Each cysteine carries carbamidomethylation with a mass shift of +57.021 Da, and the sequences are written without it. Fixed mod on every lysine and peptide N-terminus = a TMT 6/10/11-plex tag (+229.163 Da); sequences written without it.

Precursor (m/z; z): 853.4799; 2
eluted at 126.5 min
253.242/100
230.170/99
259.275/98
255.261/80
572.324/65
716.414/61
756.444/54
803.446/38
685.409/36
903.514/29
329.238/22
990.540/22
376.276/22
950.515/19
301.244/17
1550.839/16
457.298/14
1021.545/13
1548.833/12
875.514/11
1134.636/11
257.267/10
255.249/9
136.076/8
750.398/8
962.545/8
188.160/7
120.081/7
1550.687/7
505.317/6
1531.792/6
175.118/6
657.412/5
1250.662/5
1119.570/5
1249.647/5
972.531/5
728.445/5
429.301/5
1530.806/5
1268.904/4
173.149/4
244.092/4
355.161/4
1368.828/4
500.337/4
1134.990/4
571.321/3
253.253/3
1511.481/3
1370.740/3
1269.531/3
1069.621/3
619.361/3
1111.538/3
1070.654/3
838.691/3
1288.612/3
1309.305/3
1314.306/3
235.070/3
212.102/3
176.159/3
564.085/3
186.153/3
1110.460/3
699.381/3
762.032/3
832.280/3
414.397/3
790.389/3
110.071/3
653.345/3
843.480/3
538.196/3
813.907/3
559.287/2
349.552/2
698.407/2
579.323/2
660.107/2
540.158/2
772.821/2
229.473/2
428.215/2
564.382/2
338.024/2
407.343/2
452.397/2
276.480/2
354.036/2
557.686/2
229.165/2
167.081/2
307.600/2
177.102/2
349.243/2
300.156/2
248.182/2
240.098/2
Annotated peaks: 120.081 = imm(F), 212.102 = internal-PN, 230.170 = tag ion, 244.092 = internal-QD, 300.156 = internal-DLA, 301.244 = a1, 329.238 = b1, 376.276 = y1, 428.215 = internal-QDLA, 429.301 = a2, 457.298 = b2, 505.317 = y2, 572.324 = b3, 619.361 = y3, 657.412 = a4, 685.409 = b4, 698.407 = y4-H2O, 699.381 = y4-NH3, 716.414 = y4, 728.445 = a5, 756.444 = b5, 803.446 = y5, 875.514 = a6, 903.514 = b6, 950.515 = y6, 962.545 = a7, 972.531 = b7-H2O, 990.540 = b7, 1021.545 = y7, 1134.636 = y8
Top hit: VQDLAFSPNEK
P(correct): 99%
PTMs: only the fixed ones
Elemental formula: C71[13C]8H126N16[15N]2O23
Calculated mass: 1704.9452 Da
Explained intensity: 53%
Cleavages seen: 10 of 10

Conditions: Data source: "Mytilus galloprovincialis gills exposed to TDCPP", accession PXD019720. Sample from Mytilus galloprovincialis. Conditions of this sample: run type: fraction series; material: gills; mixed conditions: control, solvent control (acetone) and TDCPP 10 µg/L at 7 and 28 days; extract: high pH reversed-phase peptide fraction; fraction: fraction 4. Proteolysis: trypsin. Recorded on LTQ Orbitrap Elite.